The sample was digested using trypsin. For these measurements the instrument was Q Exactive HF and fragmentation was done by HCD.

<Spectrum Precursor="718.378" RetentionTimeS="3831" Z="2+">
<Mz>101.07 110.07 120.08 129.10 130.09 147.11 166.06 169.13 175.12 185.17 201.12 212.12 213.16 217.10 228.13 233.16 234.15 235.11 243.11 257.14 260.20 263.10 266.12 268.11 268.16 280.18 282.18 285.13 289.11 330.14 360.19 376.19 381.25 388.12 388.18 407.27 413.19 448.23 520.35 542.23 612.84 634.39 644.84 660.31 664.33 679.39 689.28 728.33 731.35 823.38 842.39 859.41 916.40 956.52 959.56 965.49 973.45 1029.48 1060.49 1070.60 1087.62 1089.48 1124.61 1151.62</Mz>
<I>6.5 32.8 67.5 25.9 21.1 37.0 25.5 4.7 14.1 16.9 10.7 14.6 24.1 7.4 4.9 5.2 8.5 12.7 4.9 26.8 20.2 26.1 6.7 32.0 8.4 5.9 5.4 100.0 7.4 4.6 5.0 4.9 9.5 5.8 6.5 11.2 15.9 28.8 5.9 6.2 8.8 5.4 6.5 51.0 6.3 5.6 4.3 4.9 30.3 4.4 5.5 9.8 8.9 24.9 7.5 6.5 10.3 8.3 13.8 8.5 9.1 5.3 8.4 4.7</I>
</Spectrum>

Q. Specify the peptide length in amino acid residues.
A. Length: 11 residues.

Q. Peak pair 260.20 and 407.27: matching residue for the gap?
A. Here the gap is 147.07, a match for phenylalanine (F) with its residue mass of 147.07.

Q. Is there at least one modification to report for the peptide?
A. Yes. Reportable: oxidation on M5.

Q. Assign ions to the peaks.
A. 285.13 [b2], 120.08 [F immonium], 147.11 [y1], 110.07 [H immonium], 257.14 [a2], 129.10 [y1-H2O], 130.09 [y1-NH3], 260.20 [y2], 413.19 [b3], 407.27 [y3], 1087.62 [y9-CH4SO], 916.40 [b7], 612.84 [y10-CH4SO++], 1029.48 [b8], 959.56 [y8-CH4SO], 266.12 [int HQ], 644.84 [y10++], 965.49 [b8-CH4SO], 101.07 [Q immonium], 542.23 [b4], 520.35 [y4], 634.39 [y5], 228.13 [int LN], 1151.62 [y9], 689.28 [b5]

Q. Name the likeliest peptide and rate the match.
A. FHQEM[+15.9949]LNLFLK (confidence 90%)

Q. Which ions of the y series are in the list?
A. y1, y2, y3, y4, y5, y9 and y10.

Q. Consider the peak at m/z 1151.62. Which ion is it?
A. You are looking at y9 at m/z 1151.62, which corresponds to the last 9 residues (QEMLNLFLK), charge 1+.

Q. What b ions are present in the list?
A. b2, b3, b4, b5, b7 and b8.